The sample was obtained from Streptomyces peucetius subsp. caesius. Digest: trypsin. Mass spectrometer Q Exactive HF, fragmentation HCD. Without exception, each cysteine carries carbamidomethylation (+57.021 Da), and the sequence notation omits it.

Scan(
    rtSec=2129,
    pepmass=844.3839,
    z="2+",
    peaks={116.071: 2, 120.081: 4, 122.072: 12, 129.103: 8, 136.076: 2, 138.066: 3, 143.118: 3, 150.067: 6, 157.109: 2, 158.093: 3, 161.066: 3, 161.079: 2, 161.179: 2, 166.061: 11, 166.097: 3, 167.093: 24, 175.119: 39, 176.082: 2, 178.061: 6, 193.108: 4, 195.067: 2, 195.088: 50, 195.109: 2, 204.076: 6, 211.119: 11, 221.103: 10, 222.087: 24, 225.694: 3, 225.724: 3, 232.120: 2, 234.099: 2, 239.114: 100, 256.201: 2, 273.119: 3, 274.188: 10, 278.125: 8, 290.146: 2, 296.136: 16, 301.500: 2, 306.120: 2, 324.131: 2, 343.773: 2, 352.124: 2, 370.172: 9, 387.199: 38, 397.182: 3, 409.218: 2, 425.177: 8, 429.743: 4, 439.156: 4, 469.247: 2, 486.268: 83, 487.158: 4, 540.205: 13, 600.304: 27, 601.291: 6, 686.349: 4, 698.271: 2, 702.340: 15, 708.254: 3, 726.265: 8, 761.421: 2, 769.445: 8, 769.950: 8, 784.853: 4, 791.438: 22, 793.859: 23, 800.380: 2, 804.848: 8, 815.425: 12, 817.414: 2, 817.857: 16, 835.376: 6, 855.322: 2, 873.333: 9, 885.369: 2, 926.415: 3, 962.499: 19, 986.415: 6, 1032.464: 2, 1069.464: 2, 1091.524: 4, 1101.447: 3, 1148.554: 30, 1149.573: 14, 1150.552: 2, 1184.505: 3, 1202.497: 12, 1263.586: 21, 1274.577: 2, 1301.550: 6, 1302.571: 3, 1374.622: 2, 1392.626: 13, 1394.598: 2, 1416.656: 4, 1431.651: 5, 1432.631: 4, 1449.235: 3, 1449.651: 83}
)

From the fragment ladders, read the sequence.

A neutral mass of 1686.753 Da follows from the precursor at m/z 844.3839 with charge 2+.

y series read C-terminus first; origin at water plus a proton (19.018):
y1 175.119: +156.101 = R
y2 290.146: +115.027 = D
y3 387.199: +97.053 = P
y4 486.268: +99.069 = V
y5 601.291: +115.023 = D
y6 702.340: +101.049 = T
y7 815.425: +113.085 = L/I
y8 962.499: +147.074 = F
y9 1091.524: +129.025 = E
y10 1148.554: +57.030 = G
y11 1263.586: +115.032 = D
y12 1392.626: +129.040 = E
y13 1449.651: +57.025 = G
Going from the last y ion to the whole peptide (MH+): 238.11 = a gap that may be H + T (this step gives no order)

In the b series, reading runs from the N-terminus and begins at a proton (1.007):
b2 239.114: +238.107 = a gap that may be H + T (this step gives no order)
b3 296.136: +57.022 = G
b4 425.177: +129.041 = E
b5 540.205: +115.028 = D
b? 726.265: +186.060 = a gap that may be W, or A + D, or E + G (this step gives no order)
b? 873.333: +147.068 = F
b? 986.415: +113.082 = L/I
b? 1202.497: +216.082 = a gap that may be D + T, or E + S (this step gives no order)
b? 1301.550: +99.053 = V
Remainder from the last b ion to MH+ minus water: 368.20 = a stretch of undetermined residues

These singly charged ions give only part of the sequence: {238.107}GEDGEFLTDVPDR. Each L may be isoleucine.

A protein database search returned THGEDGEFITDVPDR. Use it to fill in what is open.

238.107 = TH (calculated 238.107)
Peptide mass: 1686.749 Da (calculated).

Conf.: secure, 99%
Interpreted peaks: 175.119: y1, 290.146: y2, 387.199: y3, 486.268: y4, 601.291: y5, 702.340: y6, 815.425: y7, 962.499: y8, 1091.524: y9, 1148.554: y10, 1263.586: y11, 1392.626: y12, 1449.651: y13, 793.859: y14(2+), 239.114: b2, 296.136: b3, 425.177: b4, 540.205: b5, 726.265: b7, 873.333: b8, 986.415: b9, 1202.497: b11, 1301.550: b12, 157.109: y1-H2O, 158.093: y1-NH3, 273.119: y2-NH3, 370.172: y3-NH3, 469.247: y4-NH3, 1374.622: y12-H2O, 1431.651: y13-H2O, 1432.631: y13-NH3, 784.853: y14-H2O(2+), 221.103: b2-H2O, 278.125: b3-H2O, 708.254: b7-H2O, 855.322: b8-H2O, 1069.464: b10-H2O, 211.119: a2, 397.182: a4, 698.271: a7, 835.376: parent-H2O(2+), 167.093: internal HG-CO, 195.088: internal HG, 306.120: internal HGE-H2O, 324.131: internal HGE, 439.156: internal HGED, 120.081: F immonium